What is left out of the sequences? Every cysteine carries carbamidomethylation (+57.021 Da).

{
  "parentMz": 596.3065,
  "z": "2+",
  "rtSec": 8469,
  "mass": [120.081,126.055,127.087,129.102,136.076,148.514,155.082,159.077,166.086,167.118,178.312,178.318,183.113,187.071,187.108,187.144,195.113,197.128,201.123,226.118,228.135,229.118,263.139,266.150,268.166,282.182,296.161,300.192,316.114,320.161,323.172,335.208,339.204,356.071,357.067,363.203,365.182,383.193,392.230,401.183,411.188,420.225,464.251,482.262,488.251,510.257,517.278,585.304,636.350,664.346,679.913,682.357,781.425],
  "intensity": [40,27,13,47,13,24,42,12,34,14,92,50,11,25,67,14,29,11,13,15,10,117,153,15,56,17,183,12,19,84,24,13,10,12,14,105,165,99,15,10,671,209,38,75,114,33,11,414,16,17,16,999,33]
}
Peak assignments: 166.086: y1, 263.139: y2, 320.161: y3, 488.251: y5, 585.304: y6, 682.357: y7, 781.425: y8, 296.161: b3, 411.188: b4, 510.257: b5, 155.082: a2, 268.166: a3, 383.193: a4, 482.262: a5, 167.118: internal-PP-CO, 195.113: internal-PP, 197.128: internal-VP, 201.123: internal-LD-CO, 226.118: internal-PAG, 229.118: internal-LD, 266.150: internal-PPA, 323.172: internal-PPAG, 363.203: internal-PPPA, 420.225: internal-PPPAG, 517.278: internal-PPPAGP, 120.081: F immonium
Sequences that fit:
* (pyro)-QALDVPPPAGPF	0.99
Elemental formula: C57H82N12O16
Calculated monoisotopic mass: 1190.5972 Da
Error: +1.1 ppm
Matched intensity: 82%
Bonds covered: 8 of 11
Neutral mass: 1190.598 Da
Residues the ladder does not order: Q1-L3, P8-A9

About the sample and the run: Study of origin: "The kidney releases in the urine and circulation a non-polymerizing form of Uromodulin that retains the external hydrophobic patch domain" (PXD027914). The sample derives from Homo sapiens. Sample details: method: Orbitrap Fusion Lumos, chymotrypsin digest, EThcD. The digesting enzyme was chymotrypsin. Fragmentation technique: HCD.